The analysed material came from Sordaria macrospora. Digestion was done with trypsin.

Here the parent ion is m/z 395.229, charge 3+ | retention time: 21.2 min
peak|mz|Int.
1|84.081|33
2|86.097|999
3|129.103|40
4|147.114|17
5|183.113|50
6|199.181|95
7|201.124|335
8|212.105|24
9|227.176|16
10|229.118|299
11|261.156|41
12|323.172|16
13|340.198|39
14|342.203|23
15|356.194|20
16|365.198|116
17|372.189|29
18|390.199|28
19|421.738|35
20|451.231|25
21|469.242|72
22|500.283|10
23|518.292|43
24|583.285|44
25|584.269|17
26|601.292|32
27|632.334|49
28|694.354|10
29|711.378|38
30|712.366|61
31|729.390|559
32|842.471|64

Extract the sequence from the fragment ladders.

At charge 3+, a precursor m/z of 395.229 gives a neutral mass of 1182.665 Da.

y ladder as read from the C-terminus, with water plus a proton (19.018) as the base:
y1 147.114: +128.096 = K
y2 261.156: +114.042 = N
y3 390.199: +129.043 = E
y4 518.292: +128.093 = K
y5 632.334: +114.042 = N
y6 729.390: +97.056 = P
y7 842.471: +113.081 = L/I
From the last y ion to the intact peptide (MH+): 341.20 = residues not identified by this step

Starting from a proton (1.007), the b series reads from the N-terminus:
b2 229.118: +228.111 = a gap, perhaps D + L/I, or E + V, or M + P
b3 342.203: +113.085 = L/I

These singly charged ions give only part of the sequence: <gap 228.111>LLPNKENK. L = Leu or Ile.

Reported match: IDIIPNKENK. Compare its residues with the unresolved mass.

ID accounts for the 228.111 gap (calc. 228.111).
Calculated mass 1182.661 Da; observed 1182.665 Da.

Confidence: confident
Ion assignments:
84.081,Imm-K-NH3
86.097,Imm-L/I
129.103,y1-H2O
147.114,y1
199.181,int. II-CO
201.124,a2
212.105,int. PN
227.176,int. II
229.118,b2
261.156,y2
340.198,int. PNK
342.203,b3
356.194,y6-H2O++
365.198,y6++
372.189,y3-H2O
390.199,y3
421.738,y7++
469.242,int. PNKE
500.283,y4-H2O
518.292,y4
583.285,int. PNKEN
632.334,y5
711.378,y6-H2O
712.366,y6-NH3
729.390,y6
842.471,y7